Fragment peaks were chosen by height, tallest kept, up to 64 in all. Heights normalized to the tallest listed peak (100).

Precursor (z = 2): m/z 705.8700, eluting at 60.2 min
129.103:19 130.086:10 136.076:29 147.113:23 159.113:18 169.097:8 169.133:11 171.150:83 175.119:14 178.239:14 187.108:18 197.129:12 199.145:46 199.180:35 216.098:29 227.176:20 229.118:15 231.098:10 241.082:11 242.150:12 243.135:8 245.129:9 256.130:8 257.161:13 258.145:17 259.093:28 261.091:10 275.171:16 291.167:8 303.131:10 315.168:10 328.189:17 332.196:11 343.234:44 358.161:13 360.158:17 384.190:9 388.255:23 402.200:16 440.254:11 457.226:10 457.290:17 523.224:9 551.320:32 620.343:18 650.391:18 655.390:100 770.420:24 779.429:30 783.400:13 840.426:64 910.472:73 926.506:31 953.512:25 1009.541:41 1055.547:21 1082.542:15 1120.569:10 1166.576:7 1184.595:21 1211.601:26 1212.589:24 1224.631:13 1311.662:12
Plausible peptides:
1. VSSQVMEVYLQK	0.99
Modifications: none; Elemental formula: C62H103N15O20S; Theoretical neutral mass: 1409.7225 Da; Precursor error: +2.1 ppm; Bond coverage: 10 of 11
Annotated peaks:
129.10	y1-H2O
130.09	y1-NH3
136.08	imm. Y
147.11	y1
159.11	a2
169.10	b2-H2O
187.11	b2
256.13	b3-H2O
257.16	y2-H2O
258.15	y2-NH3
275.17	y2
303.13	SSQ internal
315.17	SQV internal
360.16	VME internal
384.19	b4-H2O
388.26	y3
402.20	b4
523.22	MEVY internal
551.32	y4
650.39	y5
779.43	y6
910.47	y7
1009.54	y8
1120.57	y9-NH3
1224.63	y10
1311.66	y11
Apparently also in the isolation window: VVEEIGYYNPVK (2+), giving b2 199.15, b3 328.19, y3 343.23, b4 457.23, y5 620.34, y6 783.40, y7 840.43, y8 953.51, y10 1211.60

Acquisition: Taxonomy: Moorella thermoacetica ATCC 39073. Sample conditions: strain: ATCC 39073. Digestion of the proteins employed trypsin. MS2 spectra: HCD, acquired on Orbitrap Fusion Lumos.